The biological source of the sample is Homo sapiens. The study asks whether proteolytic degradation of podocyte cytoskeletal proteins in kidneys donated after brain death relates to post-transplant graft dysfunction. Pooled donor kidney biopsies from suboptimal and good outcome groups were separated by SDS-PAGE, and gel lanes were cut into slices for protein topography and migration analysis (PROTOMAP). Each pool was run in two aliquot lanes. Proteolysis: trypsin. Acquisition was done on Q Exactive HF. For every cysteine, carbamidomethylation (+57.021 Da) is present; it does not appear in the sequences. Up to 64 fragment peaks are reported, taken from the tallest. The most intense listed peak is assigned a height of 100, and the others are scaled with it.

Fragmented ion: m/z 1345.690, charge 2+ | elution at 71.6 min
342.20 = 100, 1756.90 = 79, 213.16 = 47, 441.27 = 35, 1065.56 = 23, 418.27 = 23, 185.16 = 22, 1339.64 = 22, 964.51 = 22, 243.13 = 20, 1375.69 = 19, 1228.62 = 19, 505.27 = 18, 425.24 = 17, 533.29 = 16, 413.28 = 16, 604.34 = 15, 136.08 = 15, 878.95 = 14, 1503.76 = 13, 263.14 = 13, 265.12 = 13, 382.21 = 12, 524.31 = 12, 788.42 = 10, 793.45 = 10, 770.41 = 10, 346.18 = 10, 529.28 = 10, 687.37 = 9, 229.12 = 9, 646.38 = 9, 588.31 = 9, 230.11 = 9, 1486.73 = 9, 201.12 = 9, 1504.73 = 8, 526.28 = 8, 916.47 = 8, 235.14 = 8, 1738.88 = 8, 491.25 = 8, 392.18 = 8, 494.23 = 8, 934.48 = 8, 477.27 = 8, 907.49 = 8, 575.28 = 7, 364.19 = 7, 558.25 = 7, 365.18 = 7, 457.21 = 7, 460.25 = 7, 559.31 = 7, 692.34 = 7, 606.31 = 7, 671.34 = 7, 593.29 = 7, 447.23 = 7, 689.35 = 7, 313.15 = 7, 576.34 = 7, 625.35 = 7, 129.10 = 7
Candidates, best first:
* VLEVYTTQPGVQFYTGNFLDGTLK [almost certain, 99%]
Mods: none | Chemical formula: C125H188N28O38 | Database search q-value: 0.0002 | From protein: Galactose mutarotase (GALM, Q96C23) | Residues: 268-291 | Measured neutral mass: 2689.365 Da | Residues whose order the peaks leave open: V1-L2, T6-Q8, P9-V11, G21-K24
Fragment assignments: 129.10: y1-H2O, 136.08: Y immonium, 185.16: a2, 201.12: internal EV-CO, 213.16: b2, 229.12: internal EV, 230.11: internal TQ, 235.14: internal VY-CO, 243.13: internal LE, 263.14: internal VY, 265.12: internal YT, 342.20: b3, 346.18: internal VYT-H2O, 364.19: internal VYT, 382.21: internal QPGV, 392.18: internal EVY, 413.28: a4, 418.27: y4, 441.27: b4, 505.27: internal LEVY, 529.28: internal PGVQF, 533.29: y5, 576.34: a5, 604.34: b5, 646.38: y6, 687.37: b6-H2O, 692.34: internal PGVQFY, 788.42: b7-H2O, 793.45: y7, 878.95: y16 2+, 907.49: y8, 916.47: b8-H2O, 934.48: b8, 964.51: y9, 1065.56: y10, 1228.62: y11, 1375.69: y12, 1486.73: y13-NH3, 1503.76: y13, 1738.88: y16-H2O, 1756.90: y16